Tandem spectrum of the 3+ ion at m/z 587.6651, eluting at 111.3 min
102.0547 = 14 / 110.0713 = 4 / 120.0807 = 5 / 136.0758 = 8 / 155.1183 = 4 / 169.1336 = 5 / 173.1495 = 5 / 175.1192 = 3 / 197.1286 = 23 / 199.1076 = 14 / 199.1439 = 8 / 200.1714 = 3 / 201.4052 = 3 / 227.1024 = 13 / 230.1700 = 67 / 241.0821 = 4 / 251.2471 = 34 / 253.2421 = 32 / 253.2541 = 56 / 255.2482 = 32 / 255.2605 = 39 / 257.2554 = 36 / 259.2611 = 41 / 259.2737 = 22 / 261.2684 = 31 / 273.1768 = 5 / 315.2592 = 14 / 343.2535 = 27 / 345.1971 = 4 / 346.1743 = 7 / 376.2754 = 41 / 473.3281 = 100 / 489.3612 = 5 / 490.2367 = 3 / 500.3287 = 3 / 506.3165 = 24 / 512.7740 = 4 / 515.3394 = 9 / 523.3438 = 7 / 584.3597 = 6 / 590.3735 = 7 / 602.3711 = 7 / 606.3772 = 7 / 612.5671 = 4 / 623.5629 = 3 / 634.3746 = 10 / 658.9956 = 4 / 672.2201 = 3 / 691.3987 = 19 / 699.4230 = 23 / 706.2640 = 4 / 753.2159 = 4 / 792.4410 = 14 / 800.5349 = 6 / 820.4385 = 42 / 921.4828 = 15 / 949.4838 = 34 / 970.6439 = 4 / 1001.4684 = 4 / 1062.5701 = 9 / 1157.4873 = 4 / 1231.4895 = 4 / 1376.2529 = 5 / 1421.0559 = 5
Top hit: (+229.16)-IYQGEELPEPK(+229.16) - confident, 99%
Monoisotopic mass: 1759.9762 Da
Mass error: -1.5 ppm
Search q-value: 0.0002
Residues whose order the peaks leave open: none
Peak labels:
- 102.0547: E immonium
- 136.0758: Y immonium
- 230.1700: cleaved tag
- 315.2592: a1
- 343.2535: b1
- 376.2754: y1
- 473.3281: y2
- 506.3165: b2
- 584.3597: y3-H2O
- 602.3711: y3
- 606.3772: a3
- 634.3746: b3
- 691.3987: b4
- 699.4230: y4
- 792.4410: a5
- 820.4385: b5
- 921.4828: a6
- 949.4838: b6
- 1062.5701: b7

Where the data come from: Origin (species): Mytilus galloprovincialis. Recorded for this sample: material: oocytes; multiplexed conditions: seawater control, DMSO 1.5 M, ethylene glycol 1.5 M, each cryoprotectant with flash freezing or monitored slow freezing; fraction: 3. The peptides result from digestion with trypsin. These spectra were measured on LTQ Orbitrap Elite.